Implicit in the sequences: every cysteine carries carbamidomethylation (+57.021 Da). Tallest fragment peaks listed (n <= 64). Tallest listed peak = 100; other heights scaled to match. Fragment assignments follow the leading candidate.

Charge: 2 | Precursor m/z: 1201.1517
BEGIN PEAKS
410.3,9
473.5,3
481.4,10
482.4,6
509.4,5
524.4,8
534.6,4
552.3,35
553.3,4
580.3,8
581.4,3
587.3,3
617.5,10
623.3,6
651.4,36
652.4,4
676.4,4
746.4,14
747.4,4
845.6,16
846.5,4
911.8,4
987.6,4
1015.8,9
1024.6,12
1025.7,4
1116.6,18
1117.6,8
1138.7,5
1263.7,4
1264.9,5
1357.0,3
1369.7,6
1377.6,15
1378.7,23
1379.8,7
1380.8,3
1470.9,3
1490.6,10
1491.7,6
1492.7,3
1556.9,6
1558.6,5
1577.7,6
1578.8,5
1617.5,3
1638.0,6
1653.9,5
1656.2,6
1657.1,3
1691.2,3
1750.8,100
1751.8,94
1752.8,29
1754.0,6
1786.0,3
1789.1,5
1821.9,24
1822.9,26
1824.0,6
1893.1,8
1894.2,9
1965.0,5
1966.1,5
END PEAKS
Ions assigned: y4 = 473.5 | y6 +SG = 617.5 | y7 +E = 746.4 | y8 +V = 845.6 | y10 +GL = 1015.8 | y11 +T = 1116.6 | y12 +F = 1263.7 | y13 +N = 1377.6 | y14 +I = 1490.6 | y15 +Y = 1653.9 | y16 +P = 1750.8 | y17 +A = 1821.9 | y18 +A = 1893.1 | b6 = 509.4 | b7 +A = 580.3 | b8 +A = 651.4 | b11 +PYI = 1024.6 | b12 +N = 1138.7 | b16 = 1556.9 | b14-NH3 = 1369.7 | b17-H2O = 1638.0 | a5 = 410.3 | a6 = 481.4 | a7 = 552.3 | b7+i = 581.4 | b8+i = 652.4 | y7+i = 747.4 | y8+i = 846.5 | b11+i = 1025.7 | y11+i = 1117.6 | y14+i = 1491.7 | y16+i = 1751.8 | y17+i = 1822.9 | y18+i = 1894.2
Peptide matches:
1) VPGIAAAAPYINFTGLVESGANLR	99%
Modified residues: none | Matched intensity: 75% | Bonds covered: 13 of 23 | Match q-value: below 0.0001

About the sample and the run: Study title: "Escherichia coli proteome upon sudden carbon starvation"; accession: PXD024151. Organism: Escherichia coli. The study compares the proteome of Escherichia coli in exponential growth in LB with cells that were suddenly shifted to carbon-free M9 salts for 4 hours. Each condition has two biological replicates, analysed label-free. Recorded for this sample: material: cells. Proteolysis: trypsin. Note that the data were acquired on LTQ Orbitrap Elite with CID fragmentation. Fragment m/z values are accurate only to about 0.5.